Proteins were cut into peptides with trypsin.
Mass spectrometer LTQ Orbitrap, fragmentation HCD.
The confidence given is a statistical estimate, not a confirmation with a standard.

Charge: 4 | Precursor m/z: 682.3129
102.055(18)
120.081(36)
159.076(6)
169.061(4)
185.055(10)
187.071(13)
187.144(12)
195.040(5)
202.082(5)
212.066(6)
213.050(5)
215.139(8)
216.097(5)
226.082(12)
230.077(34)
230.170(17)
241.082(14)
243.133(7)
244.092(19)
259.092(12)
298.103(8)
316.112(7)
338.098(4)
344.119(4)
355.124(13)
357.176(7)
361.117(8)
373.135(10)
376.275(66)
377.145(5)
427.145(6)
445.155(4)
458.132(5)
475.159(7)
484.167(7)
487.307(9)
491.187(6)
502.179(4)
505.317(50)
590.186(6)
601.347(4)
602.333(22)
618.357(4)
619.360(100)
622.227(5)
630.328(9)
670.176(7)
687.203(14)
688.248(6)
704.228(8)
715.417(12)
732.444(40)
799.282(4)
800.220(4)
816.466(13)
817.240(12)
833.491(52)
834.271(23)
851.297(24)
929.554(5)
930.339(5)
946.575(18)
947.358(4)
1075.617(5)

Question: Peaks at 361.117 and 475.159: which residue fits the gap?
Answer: It works out to 114.042, which fits asparagine (N) (residue mass 114.043).

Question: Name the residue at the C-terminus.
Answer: It is lysine (K).

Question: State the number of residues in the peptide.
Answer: 21 residues long.

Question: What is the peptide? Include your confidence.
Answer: DNMNDNFLEGEEENELTLNEK[TMT6plex] (secure, 99%)

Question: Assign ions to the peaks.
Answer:
- immonium E, 102.06
- immonium F, 120.08
- int. EG-CO, 159.08
- int. EG-H2O, 169.06
- int. EG, 187.07
- int. LT-CO, 187.14
- a2, 202.08
- b2-H2O, 212.07
- b2-NH3, 213.05
- int. LT, 215.14
- int. EN-CO, 216.10
- int. EN-H2O, 226.08
- b2, 230.08
- intact tag, 230.17
- int. EE-H2O, 241.08
- int. LE, 243.13
- int. EN, 244.09
- int. EE, 259.09
- int. EGE-H2O, 298.10
- int. EGE, 316.11
- int. NDN, 344.12
- int. EEN-H2O, 355.12
- int. NEL, 357.18
- b3, 361.12
- int. EEN, 373.14
- y1, 376.28
- int. DNF, 377.15
- int. EGEE, 445.16
- b4-NH3, 458.13
- b4, 475.16
- y2-H2O, 487.31
- int. NDNF, 491.19
- int. EEEN, 502.18
- y2, 505.32
- b5, 590.19
- y3-H2O, 601.35
- y3-NH3, 602.33
- y3, 619.36
- b6-NH3, 687.20
- b6, 704.23
- y4-NH3, 715.42
- y4, 732.44
- y5-NH3, 816.47
- y5, 833.49
- b7-NH3, 834.27
- b7, 851.30
- y6-NH3, 929.55
- y6, 946.58
- b8-NH3, 947.36
- y7, 1075.62

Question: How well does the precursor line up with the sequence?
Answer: The theoretical value, m/z 682.3130, yields a relative error of -0.1 ppm.

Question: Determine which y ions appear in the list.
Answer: y1, y2, y3, y4, y5, y6 and y7.

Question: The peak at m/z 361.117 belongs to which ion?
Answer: m/z 361.117 corresponds to b3, i.e. the first 3 residues (DNM), charge 1+.

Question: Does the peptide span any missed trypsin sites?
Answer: It has none.